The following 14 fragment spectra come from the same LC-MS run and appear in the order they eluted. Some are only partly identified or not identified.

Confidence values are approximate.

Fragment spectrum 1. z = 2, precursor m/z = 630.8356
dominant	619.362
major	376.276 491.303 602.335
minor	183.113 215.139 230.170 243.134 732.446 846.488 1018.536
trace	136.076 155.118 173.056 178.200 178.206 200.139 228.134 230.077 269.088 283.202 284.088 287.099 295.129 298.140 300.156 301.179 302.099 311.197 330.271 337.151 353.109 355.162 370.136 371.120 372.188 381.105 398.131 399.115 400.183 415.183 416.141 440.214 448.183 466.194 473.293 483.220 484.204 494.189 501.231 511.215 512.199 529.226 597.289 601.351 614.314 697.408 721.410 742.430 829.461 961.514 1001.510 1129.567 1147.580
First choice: LEGDNIQDK(tmt) - firm
Fragment matches: {"internal GD": 173.06, "internal NI-28": 200.14, "a2": 215.14, "internal NI": 228.13, "internal DN": 230.08, "intact tag": 230.17, "b2": 243.13, "internal EGD-18": 284.09, "internal GDN": 287.10, "b3": 300.16, "internal EGD": 302.10, "y1": 376.28, "internal GDNI": 400.18, "b4": 415.18, "internal EGDN": 416.14, "y2-18": 473.29, "y2": 491.30, "a5": 501.23, "b5-18": 511.22, "b5-17": 512.20, "b5": 529.23, "y3-18": 601.35, "y3-17": 602.34, "y3": 619.36, "y4": 732.45, "y5-17": 829.46, "y5": 846.49, "y6": 961.51, "y7-17": 1001.51, "y7": 1018.54, "y8-18": 1129.57, "y8": 1147.58}

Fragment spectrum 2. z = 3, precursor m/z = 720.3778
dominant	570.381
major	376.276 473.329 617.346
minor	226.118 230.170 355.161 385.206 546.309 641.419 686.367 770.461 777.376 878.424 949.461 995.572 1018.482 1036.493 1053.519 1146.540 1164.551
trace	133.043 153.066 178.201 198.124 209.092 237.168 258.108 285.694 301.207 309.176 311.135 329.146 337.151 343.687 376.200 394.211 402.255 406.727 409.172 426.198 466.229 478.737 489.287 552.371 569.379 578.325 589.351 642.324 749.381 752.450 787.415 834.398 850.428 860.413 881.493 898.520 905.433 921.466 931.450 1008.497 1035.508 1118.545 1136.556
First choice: (tmt)-ATSGAC(cam)TASQPQEAPPK(tmt) - firm
Fragment matches: {"Imm-C(cam)": 133.04, "internal QP-28": 198.12, "internal QP": 226.12, "intact tag": 230.17, "y2^2+": 237.17, "internal QE": 258.11, "y3^2+": 285.69, "b1": 301.21, "internal QEA-18": 311.14, "internal QEA": 329.15, "internal PQE-18": 337.15, "internal PQE": 355.16, "y1": 376.28, "b2": 402.26, "internal PQEA": 426.20, "y2": 473.33, "b3": 489.29, "b4": 546.31, "y3-18": 552.37, "y3": 570.38, "a5": 589.35, "b5": 617.35, "y4": 641.42, "a6": 749.38, "y5-18": 752.45, "y5": 770.46, "b6": 777.38, "a7": 850.43, "b7-18": 860.41, "b7": 878.42, "y6-17": 881.49, "y6": 898.52, "a8": 921.47, "b8-18": 931.45, "b8": 949.46, "y7": 995.57, "a9": 1008.50, "b9-18": 1018.48, "b9": 1036.49, "a10": 1136.56, "b10-18": 1146.54, "b10": 1164.55}

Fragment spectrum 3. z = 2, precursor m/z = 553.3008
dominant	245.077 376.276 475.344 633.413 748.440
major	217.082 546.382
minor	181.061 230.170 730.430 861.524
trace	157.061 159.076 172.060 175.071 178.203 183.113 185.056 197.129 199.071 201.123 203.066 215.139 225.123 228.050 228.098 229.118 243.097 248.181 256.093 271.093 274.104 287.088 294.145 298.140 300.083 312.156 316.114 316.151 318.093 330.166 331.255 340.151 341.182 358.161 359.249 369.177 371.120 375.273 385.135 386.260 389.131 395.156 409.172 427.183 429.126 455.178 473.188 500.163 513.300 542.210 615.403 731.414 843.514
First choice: DEIDSAVK(tmt) - firm
Fragment matches: {"internal SA": 159.08, "internal DS-28": 175.07, "internal DS-18": 185.06, "internal ID-28": 201.12, "internal DS": 203.07, "a2": 217.08, "internal ID": 229.12, "intact tag": 230.17, "b2": 245.08, "internal DSA-18": 256.09, "internal DSA": 274.10, "internal IDS-18": 298.14, "internal IDS": 316.15, "a3": 330.17, "b3-18": 340.15, "b3": 358.16, "y1-17": 359.25, "y1": 376.28, "b4-18": 455.18, "b4": 473.19, "y2": 475.34, "b5-18": 542.21, "y3": 546.38, "y4-18": 615.40, "y4": 633.41, "y5-18": 730.43, "y5-17": 731.41, "y5": 748.44, "y6-18": 843.51, "y6": 861.52}

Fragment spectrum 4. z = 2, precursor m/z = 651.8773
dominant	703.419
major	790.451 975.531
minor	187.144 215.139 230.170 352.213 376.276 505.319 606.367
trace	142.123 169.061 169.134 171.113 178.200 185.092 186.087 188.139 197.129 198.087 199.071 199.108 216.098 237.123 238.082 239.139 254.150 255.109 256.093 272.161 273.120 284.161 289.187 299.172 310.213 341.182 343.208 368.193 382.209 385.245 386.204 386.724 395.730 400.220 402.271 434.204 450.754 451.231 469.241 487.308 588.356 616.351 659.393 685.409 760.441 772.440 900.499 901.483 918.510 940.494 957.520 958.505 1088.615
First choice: ITIGQSPTEK(tmt) - firm
Fragment matches: {"internal IG": 171.11, "internal SP": 185.09, "internal GQ": 186.09, "a2": 187.14, "b2-18": 197.13, "internal QS-18": 198.09, "internal PT": 199.11, "b2": 215.14, "internal QS": 216.10, "intact tag": 230.17, "internal TIG-18": 254.15, "internal GQS-18": 255.11, "internal TIG": 272.16, "internal GQS": 273.12, "internal IGQ": 299.17, "b3-18": 310.21, "y1": 376.28, "b4": 385.25, "internal IGQS": 386.20, "y5-18^2+": 386.72, "y5^2+": 395.73, "internal TIGQ": 400.22, "y6-18^2+": 450.75, "y2-18": 487.31, "y2": 505.32, "y3-18": 588.36, "y3": 606.37, "y4-18": 685.41, "y4": 703.42, "y5-18": 772.44, "y5": 790.45, "y6-18": 900.50, "y6-17": 901.48, "y6": 918.51, "y7-18": 957.52, "y7-17": 958.51, "y7": 975.53, "y8": 1088.62}

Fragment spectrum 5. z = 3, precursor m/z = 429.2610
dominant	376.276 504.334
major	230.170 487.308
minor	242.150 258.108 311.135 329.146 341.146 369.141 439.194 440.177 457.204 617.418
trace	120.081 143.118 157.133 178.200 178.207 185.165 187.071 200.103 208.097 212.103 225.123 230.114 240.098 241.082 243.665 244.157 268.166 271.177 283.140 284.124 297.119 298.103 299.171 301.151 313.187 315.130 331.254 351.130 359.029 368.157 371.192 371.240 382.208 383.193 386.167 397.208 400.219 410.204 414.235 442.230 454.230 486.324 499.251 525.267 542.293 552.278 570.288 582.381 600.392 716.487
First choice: IQEGAAVLQK(tmt) - firm
Fragment matches: {"internal EG": 187.07, "internal GAA": 200.10, "b2-17": 225.12, "internal QE-28": 230.11, "intact tag": 230.17, "internal QE-18": 240.10, "b2": 242.15, "y2-17^2+": 244.16, "internal QE": 258.11, "internal QEG-18": 297.12, "internal GAAV": 299.17, "internal QEG": 315.13, "internal EGAA": 329.15, "b3": 371.19, "y1": 376.28, "internal QEGA": 386.17, "b4-18": 410.20, "y2-18": 486.32, "y2-17": 487.31, "b5": 499.25, "y2": 504.33, "a6": 542.29, "b6-18": 552.28, "b6": 570.29, "y3-17": 600.39, "y3": 617.42, "y4": 716.49}

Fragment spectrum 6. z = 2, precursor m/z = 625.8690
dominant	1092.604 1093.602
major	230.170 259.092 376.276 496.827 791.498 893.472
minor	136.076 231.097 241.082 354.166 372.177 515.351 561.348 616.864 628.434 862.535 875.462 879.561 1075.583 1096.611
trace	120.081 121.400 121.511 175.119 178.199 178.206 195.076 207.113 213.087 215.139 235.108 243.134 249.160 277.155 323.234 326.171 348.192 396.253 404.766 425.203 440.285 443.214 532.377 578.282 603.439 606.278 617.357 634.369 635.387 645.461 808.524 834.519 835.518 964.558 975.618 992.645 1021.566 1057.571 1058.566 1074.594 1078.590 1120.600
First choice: EELAYLRK(tmt) - firm
Fragment matches: {"Imm-Y": 136.08, "internal AY-28": 207.11, "internal EL-28": 215.14, "intact tag": 230.17, "a2": 231.10, "internal AY": 235.11, "b2-18": 241.08, "internal EL": 243.13, "internal YL-28": 249.16, "b2": 259.09, "internal YL": 277.16, "internal LAY": 348.19, "b3-18": 354.17, "b3": 372.18, "y1": 376.28, "y4-17^2+": 396.25, "y4^2+": 404.77, "b4-18": 425.20, "y5^2+": 440.29, "b4": 443.21, "y6^2+": 496.83, "y2-17": 515.35, "y2": 532.38, "y7^2+": 561.35, "a5": 578.28, "b5": 606.28, "prec-18^2+": 616.86, "prec-17^2+": 617.36, "y3-17": 628.43, "y3": 645.46, "y4-17": 791.50, "y4": 808.52, "y5-17": 862.54, "b7": 875.46, "y5": 879.56, "y6-17": 975.62, "y6": 992.65}

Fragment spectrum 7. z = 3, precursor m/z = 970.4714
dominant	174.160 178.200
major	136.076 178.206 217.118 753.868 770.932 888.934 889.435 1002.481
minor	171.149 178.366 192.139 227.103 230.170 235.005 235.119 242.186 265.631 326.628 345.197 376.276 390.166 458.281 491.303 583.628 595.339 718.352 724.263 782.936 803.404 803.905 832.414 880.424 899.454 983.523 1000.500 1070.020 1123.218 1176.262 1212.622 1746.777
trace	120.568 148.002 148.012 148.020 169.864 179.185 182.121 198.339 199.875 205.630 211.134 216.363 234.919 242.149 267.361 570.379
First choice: (tmt)-DLHYQNPHSNAVGNPEYLNTAQPT - good
Fragment matches: {"Imm-Y": 136.08, "y2": 217.12, "intact tag": 230.17, "b1": 345.20, "internal PEY": 390.17, "b2": 458.28, "b3": 595.34, "b10^2+": 718.35, "b11^2+": 753.87, "b12^2+": 803.40, "b12^2+ 13C": 803.91, "b14-17^2+": 880.42, "b14^2+": 888.93, "y8-18": 889.44, "b6": 1000.50}

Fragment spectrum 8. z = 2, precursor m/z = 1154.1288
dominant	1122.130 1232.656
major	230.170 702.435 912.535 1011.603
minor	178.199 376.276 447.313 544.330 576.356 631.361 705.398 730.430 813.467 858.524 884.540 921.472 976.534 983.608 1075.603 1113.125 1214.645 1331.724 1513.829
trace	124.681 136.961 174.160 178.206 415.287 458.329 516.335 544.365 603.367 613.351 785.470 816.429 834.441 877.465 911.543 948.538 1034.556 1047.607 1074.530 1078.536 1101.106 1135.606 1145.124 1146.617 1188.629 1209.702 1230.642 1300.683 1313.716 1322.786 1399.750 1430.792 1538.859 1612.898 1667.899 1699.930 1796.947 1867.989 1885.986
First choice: K(tmt)GESVM(ox)VVPTLSEEEAK(tmt) - good; or (tmt)-KGESVM(ox)VVPTLSEEEAK(tmt) - speculative
Same sequence; the site is what is uncertain.
Fragment matches under the best match: {"intact tag": 230.17, "y1": 376.28, "b2": 415.29, "y2": 447.31, "a3": 516.34, "b3": 544.33, "y3": 576.36, "a4": 603.37, "b4-18": 613.35, "b4": 631.36, "a5": 702.44, "y4": 705.40, "b5": 730.43, "b6-64": 813.47, "y5-18": 816.43, "y5": 834.44, "b6": 877.47, "b7-64": 912.54, "y6": 921.47, "a7": 948.54, "b7": 976.53, "b8-64": 1011.60, "y7": 1034.56, "a8": 1047.61, "b8": 1075.60, "prec-64^2+": 1122.13, "y8": 1135.61, "prec-18^2+": 1145.12, "b10-64": 1209.70, "y9-18": 1214.65, "y9": 1232.66, "y10-18": 1313.72, "b11-64": 1322.79, "y10": 1331.72, "y11": 1430.79, "y12-64": 1513.83, "b13-64": 1538.86, "y13-64": 1612.90, "b14-64": 1667.90, "y14-64": 1699.93, "b15-64": 1796.95, "b16-64": 1867.99, "y16-64": 1885.99}

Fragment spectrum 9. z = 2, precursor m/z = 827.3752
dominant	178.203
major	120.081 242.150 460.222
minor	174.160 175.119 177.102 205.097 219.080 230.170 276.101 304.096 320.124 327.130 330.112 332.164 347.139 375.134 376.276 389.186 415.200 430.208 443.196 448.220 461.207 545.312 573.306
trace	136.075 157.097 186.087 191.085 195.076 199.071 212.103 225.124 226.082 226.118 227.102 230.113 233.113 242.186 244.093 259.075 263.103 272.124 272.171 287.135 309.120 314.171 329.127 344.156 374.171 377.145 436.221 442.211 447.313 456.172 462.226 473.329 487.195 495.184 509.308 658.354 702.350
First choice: LQM(ox)AIENTQGFDGVD - fair
Fragment matches: {"Imm-F": 120.08, "b2-17": 225.12, "y2": 233.11, "b2": 242.15, "y3-18": 272.12, "internal TQG": 287.14, "internal AIE": 314.17, "internal GFD": 320.12, "internal M(ox)AI": 332.16, "internal NTQ": 344.16, "internal QM(ox)A": 347.14, "internal GFDG": 377.15, "b3": 389.19, "b4-18": 442.21, "b4-17": 443.20, "b4": 460.22, "internal M(ox)AIE": 461.21, "b5-64": 509.31, "a5": 545.31, "b5": 573.31, "b6": 702.35}

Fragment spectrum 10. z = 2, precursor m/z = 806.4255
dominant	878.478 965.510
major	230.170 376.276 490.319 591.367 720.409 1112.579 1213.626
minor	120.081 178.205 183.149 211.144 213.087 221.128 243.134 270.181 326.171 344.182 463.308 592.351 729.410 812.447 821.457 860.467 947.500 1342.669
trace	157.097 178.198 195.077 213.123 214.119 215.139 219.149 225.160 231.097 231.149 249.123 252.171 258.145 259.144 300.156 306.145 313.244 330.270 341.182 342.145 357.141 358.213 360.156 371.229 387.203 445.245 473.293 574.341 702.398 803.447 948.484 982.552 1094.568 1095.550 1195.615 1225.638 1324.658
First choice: GVLETFSGTETNK(tmt) - firm
Fragment matches: {"Imm-F": 120.08, "b2": 157.10, "internal ET-18": 213.09, "internal LE-28": 215.14, "internal TF-28": 221.13, "intact tag": 230.17, "internal ET": 231.10, "internal LE": 243.13, "internal TF": 249.12, "b3-18": 252.17, "b3": 270.18, "internal LET-18": 326.17, "internal LET": 344.18, "y1": 376.28, "y2-17": 473.29, "y2": 490.32, "y3-17": 574.34, "y3": 591.37, "y4-18": 702.40, "y4": 720.41, "y5-18": 803.45, "y5": 821.46, "y6-18": 860.47, "y6": 878.48, "y7-18": 947.50, "y7-17": 948.48, "y7": 965.51, "y8-18": 1094.57, "y8-17": 1095.55, "y8": 1112.58, "y9-18": 1195.62, "y9": 1213.63, "y10-18": 1324.66, "y10": 1342.67}

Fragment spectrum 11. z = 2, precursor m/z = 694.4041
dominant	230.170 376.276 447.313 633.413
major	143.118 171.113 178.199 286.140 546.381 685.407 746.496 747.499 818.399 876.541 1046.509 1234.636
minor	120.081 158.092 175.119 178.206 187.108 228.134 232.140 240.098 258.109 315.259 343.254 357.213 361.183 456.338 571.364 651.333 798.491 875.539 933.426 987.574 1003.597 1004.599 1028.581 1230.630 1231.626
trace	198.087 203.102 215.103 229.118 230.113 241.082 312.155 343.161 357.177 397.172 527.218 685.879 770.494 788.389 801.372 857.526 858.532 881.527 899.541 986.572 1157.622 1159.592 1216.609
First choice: GLDVQEISVAK(tmt) - firm
Fragment matches: {"a2": 143.12, "b2": 171.11, "intact tag": 230.17, "b3": 286.14, "internal DVQ": 343.16, "internal VQE": 357.18, "y1": 376.28, "y2": 447.31, "y3": 546.38, "y4": 633.41, "y5": 746.50, "y6-18": 857.53, "y6": 875.54, "y7-17": 986.57, "y7": 1003.60}

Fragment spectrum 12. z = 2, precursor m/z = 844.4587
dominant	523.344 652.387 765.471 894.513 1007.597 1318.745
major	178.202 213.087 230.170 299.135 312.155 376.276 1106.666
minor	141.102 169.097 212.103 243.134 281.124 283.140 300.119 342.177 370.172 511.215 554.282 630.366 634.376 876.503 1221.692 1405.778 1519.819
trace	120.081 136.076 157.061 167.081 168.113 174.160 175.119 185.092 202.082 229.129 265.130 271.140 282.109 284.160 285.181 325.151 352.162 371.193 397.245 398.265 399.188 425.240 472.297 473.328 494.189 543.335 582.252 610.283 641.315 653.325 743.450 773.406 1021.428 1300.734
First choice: APNSPDVLEIEFK(tmt) - firm
Fragment matches: {"Imm-F": 120.08, "a2": 141.10, "internal SP-18": 167.08, "b2": 169.10, "internal SP": 185.09, "internal NS": 202.08, "internal PN": 212.10, "internal PD": 213.09, "intact tag": 230.17, "internal LE": 243.13, "b3-18": 265.13, "internal PNS-18": 281.12, "internal SPD-18": 282.11, "b3": 283.14, "internal PNS": 299.14, "internal SPD": 300.12, "internal PDV": 312.16, "a4": 342.18, "b4-18": 352.16, "b4": 370.17, "y1": 376.28, "internal SPDV": 399.19, "internal PDVL": 425.24, "internal PNSPD": 511.22, "y2": 523.34, "internal PDVLE": 554.28, "b6": 582.25, "internal PNSPDV": 610.28, "y3-18": 634.38, "y3": 652.39, "y4": 765.47, "y5-18": 876.50, "y5": 894.51, "y6": 1007.60, "y7": 1106.67, "y8": 1221.69, "y9-18": 1300.73, "y9": 1318.75, "y10": 1405.78, "y11": 1519.82}

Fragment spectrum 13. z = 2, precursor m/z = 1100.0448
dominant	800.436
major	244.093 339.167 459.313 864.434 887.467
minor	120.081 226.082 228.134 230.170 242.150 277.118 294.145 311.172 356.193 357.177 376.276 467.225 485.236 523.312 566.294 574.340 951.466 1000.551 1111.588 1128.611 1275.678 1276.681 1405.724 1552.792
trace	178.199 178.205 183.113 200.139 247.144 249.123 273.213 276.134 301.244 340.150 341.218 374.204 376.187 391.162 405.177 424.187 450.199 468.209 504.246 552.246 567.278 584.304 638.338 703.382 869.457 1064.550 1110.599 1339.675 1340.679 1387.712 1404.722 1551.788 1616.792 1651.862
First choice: ENLQVFEFQLSPEDM(ox)K(tmt) - firm
Fragment matches: {"Imm-F": 120.08, "b2-18": 226.08, "intact tag": 230.17, "b2": 244.09, "b3-18": 339.17, "b3-17": 340.15, "internal LQV": 341.22, "internal NLQ": 356.19, "b3": 357.18, "internal VFE": 376.19, "y1": 376.28, "internal EFQ": 405.18, "internal FEF": 424.19, "y2-64": 459.31, "b4-18": 467.23, "b4-17": 468.21, "b4": 485.24, "internal QVFE": 504.25, "y2": 523.31, "internal FEFQ": 552.25, "b5-18": 566.29, "b5-17": 567.28, "y3-64": 574.34, "b5": 584.30, "y3": 638.34, "y4-64": 703.38, "y5-64": 800.44, "y5": 864.43, "y6-64": 887.47, "y6": 951.47, "y7-64": 1000.55, "y7": 1064.55, "y8-64": 1128.61, "y9-64": 1275.68, "y9-64 13C": 1276.68, "y9": 1339.68, "y10-64": 1404.72, "y10-64 13C": 1405.72, "y11-64": 1551.79}

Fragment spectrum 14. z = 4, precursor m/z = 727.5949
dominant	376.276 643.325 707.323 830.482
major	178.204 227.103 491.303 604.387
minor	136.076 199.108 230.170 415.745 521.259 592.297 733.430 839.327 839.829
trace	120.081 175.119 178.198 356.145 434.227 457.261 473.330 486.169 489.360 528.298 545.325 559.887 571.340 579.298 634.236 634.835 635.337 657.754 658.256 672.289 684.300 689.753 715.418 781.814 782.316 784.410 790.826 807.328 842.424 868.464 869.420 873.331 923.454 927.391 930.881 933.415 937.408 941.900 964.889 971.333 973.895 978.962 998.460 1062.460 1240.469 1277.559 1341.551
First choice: (tmt)-GM(ox)SADPEEYDLADLSSLPEIDK(tmt) with a calcium ion in place of two protons (+37.947 Da); the site is not settled - good
Fragment matches: {"Imm-Y": 136.08, "internal PE-28": 199.11, "internal PE": 227.10, "intact tag": 230.17, "internal PEE": 356.15, "y1": 376.28, "y5^2+": 415.75, "b2": 434.23, "b3-64": 457.26, "y2": 491.30, "b3": 521.26, "b4-64": 528.30, "b4": 592.30, "y3": 604.39, "internal PEEYD": 634.24, "b5-64": 643.33, "b5": 707.32, "y4-18": 715.42, "y4": 733.43, "y12^2+": 784.41, "y5": 830.48, "b7-64": 869.42, "y14^2+": 923.45, "b7": 933.42, "y15-18^2+": 978.96, "b8-64": 998.46, "b8": 1062.46}

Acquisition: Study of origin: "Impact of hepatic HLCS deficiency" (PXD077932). Sample from Mus musculus. Sample details: run type: fraction series; material: liver; genotype: Hlcs floxed; time: 24 h fasted; tmt mix: eGFP-injected control and iCre-injected Hlcs liver knockout; fraction: 18. Enzyme used for proteolysis: trypsin. Instrument and fragmentation method: Orbitrap Fusion Lumos, HCD.